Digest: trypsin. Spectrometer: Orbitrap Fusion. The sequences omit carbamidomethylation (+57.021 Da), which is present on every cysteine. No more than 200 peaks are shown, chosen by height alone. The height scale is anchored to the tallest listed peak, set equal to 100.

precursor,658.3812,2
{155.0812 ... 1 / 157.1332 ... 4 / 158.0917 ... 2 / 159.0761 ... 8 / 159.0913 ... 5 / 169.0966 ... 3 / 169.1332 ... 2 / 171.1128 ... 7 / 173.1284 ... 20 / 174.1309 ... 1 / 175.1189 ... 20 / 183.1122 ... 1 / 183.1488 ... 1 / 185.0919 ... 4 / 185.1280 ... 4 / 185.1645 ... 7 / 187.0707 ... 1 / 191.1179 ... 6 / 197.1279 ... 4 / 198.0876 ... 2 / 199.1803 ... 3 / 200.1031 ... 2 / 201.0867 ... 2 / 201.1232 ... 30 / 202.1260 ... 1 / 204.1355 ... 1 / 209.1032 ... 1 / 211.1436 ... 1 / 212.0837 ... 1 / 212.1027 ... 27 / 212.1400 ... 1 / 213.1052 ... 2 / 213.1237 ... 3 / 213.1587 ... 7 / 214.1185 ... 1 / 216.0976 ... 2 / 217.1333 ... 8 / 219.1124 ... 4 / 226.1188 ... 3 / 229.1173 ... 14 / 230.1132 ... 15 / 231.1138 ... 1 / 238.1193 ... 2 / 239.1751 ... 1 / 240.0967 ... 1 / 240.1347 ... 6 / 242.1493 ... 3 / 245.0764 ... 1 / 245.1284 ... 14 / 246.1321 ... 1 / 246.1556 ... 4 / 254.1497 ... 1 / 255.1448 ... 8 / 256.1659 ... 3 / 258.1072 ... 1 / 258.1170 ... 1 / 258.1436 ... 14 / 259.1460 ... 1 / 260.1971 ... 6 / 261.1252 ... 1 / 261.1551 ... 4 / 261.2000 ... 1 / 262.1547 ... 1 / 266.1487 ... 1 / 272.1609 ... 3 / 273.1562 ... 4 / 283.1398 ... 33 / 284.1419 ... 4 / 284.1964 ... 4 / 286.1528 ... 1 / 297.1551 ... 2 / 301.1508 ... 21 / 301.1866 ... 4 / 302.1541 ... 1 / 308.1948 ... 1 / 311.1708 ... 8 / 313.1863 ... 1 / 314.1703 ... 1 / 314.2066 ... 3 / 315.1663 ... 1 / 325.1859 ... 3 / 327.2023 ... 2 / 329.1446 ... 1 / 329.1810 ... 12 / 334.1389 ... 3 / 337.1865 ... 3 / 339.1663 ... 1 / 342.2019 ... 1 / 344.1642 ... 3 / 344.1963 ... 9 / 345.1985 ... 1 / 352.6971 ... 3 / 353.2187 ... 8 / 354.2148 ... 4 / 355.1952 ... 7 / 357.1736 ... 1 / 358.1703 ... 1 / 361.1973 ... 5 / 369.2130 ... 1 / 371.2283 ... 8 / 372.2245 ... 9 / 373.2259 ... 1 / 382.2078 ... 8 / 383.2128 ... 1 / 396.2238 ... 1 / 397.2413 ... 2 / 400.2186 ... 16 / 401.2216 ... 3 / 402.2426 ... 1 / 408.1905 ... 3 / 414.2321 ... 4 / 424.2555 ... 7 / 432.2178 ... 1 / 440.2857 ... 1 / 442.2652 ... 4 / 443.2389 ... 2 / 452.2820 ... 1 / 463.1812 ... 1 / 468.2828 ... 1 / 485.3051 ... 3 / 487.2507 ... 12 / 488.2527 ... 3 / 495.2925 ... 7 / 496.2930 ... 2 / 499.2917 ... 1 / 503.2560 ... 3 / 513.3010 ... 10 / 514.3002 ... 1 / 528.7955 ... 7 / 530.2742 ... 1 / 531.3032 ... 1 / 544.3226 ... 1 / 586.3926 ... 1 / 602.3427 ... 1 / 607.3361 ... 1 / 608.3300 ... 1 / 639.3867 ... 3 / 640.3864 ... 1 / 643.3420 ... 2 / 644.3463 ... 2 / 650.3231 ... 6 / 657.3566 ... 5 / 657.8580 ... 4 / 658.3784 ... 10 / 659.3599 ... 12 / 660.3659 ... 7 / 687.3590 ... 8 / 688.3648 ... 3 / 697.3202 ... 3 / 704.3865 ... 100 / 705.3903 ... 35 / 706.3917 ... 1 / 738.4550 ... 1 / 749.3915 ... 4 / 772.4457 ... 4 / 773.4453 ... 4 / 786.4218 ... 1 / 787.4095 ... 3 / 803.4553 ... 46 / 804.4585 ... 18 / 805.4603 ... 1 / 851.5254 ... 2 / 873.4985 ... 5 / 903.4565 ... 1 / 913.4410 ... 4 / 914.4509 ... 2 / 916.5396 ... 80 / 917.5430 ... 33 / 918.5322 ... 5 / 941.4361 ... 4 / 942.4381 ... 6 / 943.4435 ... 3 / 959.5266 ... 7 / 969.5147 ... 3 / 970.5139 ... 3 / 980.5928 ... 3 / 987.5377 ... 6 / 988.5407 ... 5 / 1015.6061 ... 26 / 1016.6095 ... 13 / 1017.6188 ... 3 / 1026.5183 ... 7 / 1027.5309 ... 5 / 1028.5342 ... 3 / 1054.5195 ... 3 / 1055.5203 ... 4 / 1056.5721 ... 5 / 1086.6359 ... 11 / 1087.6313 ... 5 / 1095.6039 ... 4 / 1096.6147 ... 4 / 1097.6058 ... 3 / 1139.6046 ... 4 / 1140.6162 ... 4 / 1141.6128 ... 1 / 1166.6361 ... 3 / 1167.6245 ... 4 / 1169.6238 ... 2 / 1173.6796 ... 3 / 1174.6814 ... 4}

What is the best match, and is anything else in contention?
- AASAVLVPFVWR (prob. 99%)

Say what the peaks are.
704.39 y5, 916.54 y7, 803.46 y6, 705.39 y5 isotope, 917.54 y7 isotope, 283.14 b4-H2O, 212.10 b3-H2O, 1015.61 y8, 301.15 b4, 175.12 y1, 804.46 y6 isotope, 400.22 b5, 230.11 b3, 245.13 int. PF, 258.14 int. SAV, 1016.61 y8 isotope, 329.18 int. ASAV, 1086.64 y9, 513.30 b6, 658.38 precursor(2+), 372.22 a5, 344.20 int. VPF, 217.13 int. PF-CO, 382.21 b5-H2O, 687.36 y5-NH3, 371.23 int. SAVL, 159.08 int. AS, 213.16 int. VL, 185.16 int. VL-CO, 495.29 b6-H2O, 171.11 int. AV, 240.13 int. SAV-H2O, 361.20 y2, 1087.63 y9 isotope, 159.09 imm(W), 197.13 int. VP, 284.20 int. AVL, 273.16 a4, 284.14 b4-H2O isotope, 1174.68 y10 isotope, 485.31 a6, 401.22 b5 isotope, 1173.68 y10, 1017.62 y8 2nd isotope, 688.36 y5-NH3 isotope, 496.29 b6-H2O isotope, 443.24 y3-NH3, 158.09 y1-NH3, 169.13 int. VP-CO, 213.11 b3-H2O isotope, 530.27 int. PFVW, 706.39 y5 2nd isotope, 246.13 int. PF isotope, 286.15 int. VW, 805.46 y6 2nd isotope, 786.42 y6-NH3, 514.30 b6 isotope, 373.23 a5 isotope, 607.34 y4, 302.15 b4 isotope, 259.15 int. SAV isotope, 383.21 b5-H2O isotope, 231.11 b3 isotope, 345.20 int. VPF isotope
Likely interfering peptide: DIVNTLGAWVAR [z=2] - 229.12 b2, 246.16 y2, 531.30 y4, 602.34 y5, 659.36 y6, 772.45 y7, 873.50 y8, 987.54 y9